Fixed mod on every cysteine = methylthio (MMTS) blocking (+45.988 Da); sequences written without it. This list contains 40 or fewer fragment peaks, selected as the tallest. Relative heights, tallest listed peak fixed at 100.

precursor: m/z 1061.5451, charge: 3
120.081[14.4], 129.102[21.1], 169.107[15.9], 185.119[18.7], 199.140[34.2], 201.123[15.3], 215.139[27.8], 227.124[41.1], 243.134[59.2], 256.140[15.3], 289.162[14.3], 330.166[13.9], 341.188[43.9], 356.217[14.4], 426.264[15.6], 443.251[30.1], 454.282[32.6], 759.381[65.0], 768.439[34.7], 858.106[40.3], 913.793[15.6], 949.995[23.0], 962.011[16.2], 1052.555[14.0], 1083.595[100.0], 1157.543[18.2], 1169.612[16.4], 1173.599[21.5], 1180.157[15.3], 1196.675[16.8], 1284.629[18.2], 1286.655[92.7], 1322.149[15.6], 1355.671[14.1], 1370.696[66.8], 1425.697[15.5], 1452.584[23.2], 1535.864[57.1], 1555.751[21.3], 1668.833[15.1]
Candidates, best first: {"LEISPAPENLGYCLTPELLPVKPFPENR": "90%"}
Modifications: only the fixed ones | Theoretical neutral mass: 3181.6192 Da | Matched intensity: 60% | Backbone bonds with an ion: 12 of 27 | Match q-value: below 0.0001 | Protein match: Dedicator of cytokinesis 8 (DOCK8, A0A8V0Y442) | Species: Gallus gallus | Neutral mass: 3181.613 Da
Ion assignments:
imm(F) 120.081
internal IS 201.123
a(2) 215.139
b(2) 243.134
y(2) 289.162
internal EIS 330.166
b(3) 356.217
b(4) 443.251
y(6) 759.381
y(13)++ 768.439
y(16)++ 949.995
y(9) 1083.595
y(20)++ 1173.599
y(10) 1196.675
b(12) 1284.629
y(22)++ 1286.655
y(23)++ 1322.149
y(24)++ 1370.696
y(13) 1535.864

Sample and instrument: Species: Gallus gallus. Spleen homogenized in SDS buffer, FASP digestion with trypsin/LysC after TCEP reduction and MMTS alkylation; nanoAcquity UPLC RP-18 160 min gradient, Q Exactive, data-dependent top-12 MS/MS, label-free quantification. Experimental condition: strain: specific-pathogen-free White Leghorn; material: spleen; time: 4 days post-infection. Cleavage enzyme: trypsin. Spectra from Q Exactive.